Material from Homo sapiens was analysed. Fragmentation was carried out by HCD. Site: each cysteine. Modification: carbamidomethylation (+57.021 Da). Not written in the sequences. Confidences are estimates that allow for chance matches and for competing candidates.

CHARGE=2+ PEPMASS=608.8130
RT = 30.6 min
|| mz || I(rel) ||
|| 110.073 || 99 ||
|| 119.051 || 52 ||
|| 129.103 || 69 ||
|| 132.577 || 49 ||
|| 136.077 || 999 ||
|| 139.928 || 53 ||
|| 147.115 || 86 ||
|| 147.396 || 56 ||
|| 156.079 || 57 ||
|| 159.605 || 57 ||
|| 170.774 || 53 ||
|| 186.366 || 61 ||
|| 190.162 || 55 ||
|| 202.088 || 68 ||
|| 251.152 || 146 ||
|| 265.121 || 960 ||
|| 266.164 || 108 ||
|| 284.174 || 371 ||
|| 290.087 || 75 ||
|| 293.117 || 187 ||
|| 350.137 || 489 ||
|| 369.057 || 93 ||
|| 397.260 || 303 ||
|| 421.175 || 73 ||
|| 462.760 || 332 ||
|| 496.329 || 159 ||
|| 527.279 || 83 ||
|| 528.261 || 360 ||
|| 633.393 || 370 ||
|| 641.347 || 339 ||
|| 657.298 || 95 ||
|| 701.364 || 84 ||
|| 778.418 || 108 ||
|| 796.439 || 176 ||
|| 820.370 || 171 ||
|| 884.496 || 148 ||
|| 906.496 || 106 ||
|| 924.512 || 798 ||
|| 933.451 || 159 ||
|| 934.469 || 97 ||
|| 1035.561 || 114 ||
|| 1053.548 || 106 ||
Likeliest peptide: YEGAYHVLHK (99%)
Formula: C57H81N15O15; Monoisotopic mass: 1215.6037 Da; Precursor mass error: +6.4 ppm; Share of listed intensity explained: 75%; Protein: Monoglyceride lipase (MGLL, Q99685); Protein positions: 264-273; Species: Homo sapiens; Precursor neutral mass: 1215.611 Da; Order not shown by the fragments: none
Ions assigned: 110.073 immonium H | 129.103 y1-H2O | 136.077 immonium Y | 147.115 y1 | 251.152 internal LH | 265.121 a2 | 266.164 y2-H2O | 284.174 y2 | 293.117 b2 | 350.137 b3 | 397.260 y3 | 421.175 b4 | 462.760 y8++ | 496.329 y4 | 527.279 y9++ | 633.393 y5 | 796.439 y6 | 820.370 b7 | 924.512 y8 | 933.451 b8 | 1035.561 y9-H2O | 1053.548 y9